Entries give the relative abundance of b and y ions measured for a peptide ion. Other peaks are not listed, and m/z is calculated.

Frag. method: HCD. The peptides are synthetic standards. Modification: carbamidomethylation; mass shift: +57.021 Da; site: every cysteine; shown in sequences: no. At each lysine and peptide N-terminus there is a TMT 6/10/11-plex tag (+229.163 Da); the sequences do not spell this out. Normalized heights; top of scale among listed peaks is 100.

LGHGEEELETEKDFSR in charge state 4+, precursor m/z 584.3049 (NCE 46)
175.119	18	y1
262.151	5	y2
269.171	64	b3²⁺
297.682	31	b4²⁺
343.254	24	b1
362.203	27	b5²⁺
400.276	100	b2
409.219	34	y3
426.724	16	b6²⁺
441.256	5	y5²⁺
491.246	9	b7²⁺
505.777	2	y6²⁺
524.246	6	y4
537.335	14	b3
547.788	1	b8²⁺
556.301	9	y7²⁺
594.356	9	b4
612.309	2	b9²⁺
620.822	5	y8²⁺
677.364	6	y9²⁺
723.399	7	b5
741.885	2	y10²⁺
806.407	2	y11²⁺
852.441	3	b6
899.439	1	y13²⁺
981.484	2	b7
1010.547	1	y6
1094.568	1	b8
1111.594	2	y7
1223.611	1	b9
1240.637	1	y8

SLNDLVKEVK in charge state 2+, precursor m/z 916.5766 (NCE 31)
317.202	19	b1
376.276	100	y1
430.286	24	b2
475.344	40	y2
544.329	15	b3
587.402	95	y6²⁺
604.387	32	y3
644.916	10	y7²⁺
659.356	90	b4
679.408	32	b8²⁺
701.937	12	y8²⁺
728.942	43	b9²⁺
772.440	33	b5
871.509	36	b6
961.645	47	y4
1060.713	22	y5
1173.797	77	y6
1228.767	30	b7
1288.824	12	y7
1357.809	31	b8
1402.867	16	y8
1456.878	28	b9

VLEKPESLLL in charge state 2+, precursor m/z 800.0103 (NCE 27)
245.186	2	y2
329.239	13	b1
442.323	5	b2
571.365	8	b3
577.863	17	b6²⁺
621.379	12	b7²⁺
671.397	5	y6
677.921	51	b8²⁺
734.463	100	b9²⁺
928.623	5	b4
1028.655	4	y7
1157.698	2	y8
1270.782	6	y9

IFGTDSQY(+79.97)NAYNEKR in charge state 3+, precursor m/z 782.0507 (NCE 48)
175.119	67	y1
266.692	24	y2²⁺
343.254	100	b1
388.235	3	y4²⁺
469.766	4	y5²⁺
490.323	40	b2
505.285	4	y6²⁺
532.377	17	y2
547.344	35	b3
648.392	20	b4
763.419	65	b5
775.462	6	y4
850.451	13	b6
938.526	8	y5
978.509	13	b7
1009.563	5	y6
1123.606	7	y7

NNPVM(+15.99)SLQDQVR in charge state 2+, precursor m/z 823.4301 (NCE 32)
175.119	44	y1
274.187	7	y2
344.213	56	b1
402.246	98	y3
458.256	100	b2
517.273	9	y4
555.309	11	b3
645.331	9	y5
654.377	37	b4
758.416	19	y6
801.413	15	b5
845.448	26	y7
888.445	9	b6
992.483	7	y8
1001.529	9	b7
1129.587	6	b8
1188.604	24	y10
1244.614	19	b9
1302.647	9	y11
1372.673	4	b10
1471.741	7	b11

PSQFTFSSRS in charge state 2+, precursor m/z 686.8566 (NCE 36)
349.183	14	y3
414.255	43	b2
436.215	14	y4
542.314	86	b3
583.283	14	y5
634.335	100	b9²⁺
684.331	29	y6
689.382	86	b4
790.430	86	b5
831.400	29	y7
937.498	43	b6
959.458	29	y8
1024.530	29	b7
1046.490	29	y9
1111.562	14	b8

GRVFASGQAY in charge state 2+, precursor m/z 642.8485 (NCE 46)
182.081	100	y1
253.118	14	y2
287.192	14	b1
380.737	7	b5²⁺
424.253	14	b6²⁺
443.293	22	b2
452.764	16	b7²⁺
516.793	11	b8²⁺
542.361	5	b3
689.430	8	b4
760.467	5	b5
904.520	19	b7
1032.579	4	b8

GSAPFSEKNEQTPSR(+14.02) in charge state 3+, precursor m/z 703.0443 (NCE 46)
189.135	67	y1
276.167	4	y2
287.192	23	b1
373.219	36	y3
374.224	75	b2
445.261	100	b3
474.267	11	y4
542.314	8	b4
601.838	5	y8²⁺
602.326	21	y5
631.861	5	b8²⁺
688.882	6	b9²⁺
689.382	26	b5
731.368	7	y6
753.404	9	b10²⁺
776.414	14	b6
817.433	7	b11²⁺
831.936	9	y12²⁺
845.411	9	y7
905.457	14	b7

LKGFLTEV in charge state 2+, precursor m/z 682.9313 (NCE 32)
247.129	2	y2
343.254	12	b1
348.177	3	y3
452.805	30	b4²⁺
509.347	43	b5²⁺
559.871	55	b6²⁺
624.392	100	b7²⁺
700.512	3	b2
904.602	4	b4
1017.686	7	b5
1022.608	5	y7
1118.734	3	b6

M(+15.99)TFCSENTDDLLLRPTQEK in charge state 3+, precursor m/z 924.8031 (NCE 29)
317.192	2	y3²⁺
376.276	36	y1
377.206	14	b1
416.242	4	y5²⁺
478.253	2	b2
505.318	7	y2
607.377	4	y8²⁺
625.322	5	b3
633.377	6	y3
663.919	100	y9²⁺
721.432	59	y10²⁺
734.425	4	y4
778.946	3	y11²⁺
785.352	5	b4
829.470	6	y12²⁺
831.477	54	y5
886.491	16	y13²⁺
951.013	4	y14²⁺
987.578	4	y6
994.529	17	y15²⁺
1001.427	5	b6
1074.544	21	y16²⁺
1148.078	38	y17²⁺
1198.602	32	y18²⁺
1213.747	3	y8
1326.831	6	y9
1331.545	9	b9
1441.858	4	y10
1446.571	13	b10
1559.656	3	b11